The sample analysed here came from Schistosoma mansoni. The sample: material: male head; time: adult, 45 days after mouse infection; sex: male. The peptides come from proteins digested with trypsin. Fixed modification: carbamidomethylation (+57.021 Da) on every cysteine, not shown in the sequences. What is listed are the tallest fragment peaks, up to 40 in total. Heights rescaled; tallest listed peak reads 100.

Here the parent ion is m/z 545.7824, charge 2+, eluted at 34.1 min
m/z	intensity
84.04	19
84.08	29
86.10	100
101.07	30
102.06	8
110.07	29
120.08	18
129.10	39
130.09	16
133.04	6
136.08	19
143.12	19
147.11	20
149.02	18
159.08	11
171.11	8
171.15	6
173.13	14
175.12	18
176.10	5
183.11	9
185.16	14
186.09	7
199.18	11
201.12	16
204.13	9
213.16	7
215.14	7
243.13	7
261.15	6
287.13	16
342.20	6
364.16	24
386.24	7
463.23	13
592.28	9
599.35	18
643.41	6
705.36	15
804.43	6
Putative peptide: TGQVLEVCGK
Est. probability: 99%
Mods: only the fixed ones; Molecular formula: C45H79N13O16S; Error: +1.3 ppm; Bond coverage: 8 of 9; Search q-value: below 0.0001; Precursor neutral mass: 1089.550 Da; Residues the ladder does not order: T1-G2
Fragment matches:
- 84.04: imm. E-H2O
- 84.08: imm. K-NH3
- 86.10: imm. L/I
- 101.07: imm. Q
- 102.06: imm. E
- 129.10: y1-H2O
- 130.09: y1-NH3
- 133.04: imm. C(cam)
- 147.11: y1
- 159.08: b2
- 204.13: y2
- 287.13: b3
- 342.20: int(VLE)
- 364.16: y3
- 463.23: y4
- 592.28: y5
- 705.36: y6
- 804.43: y7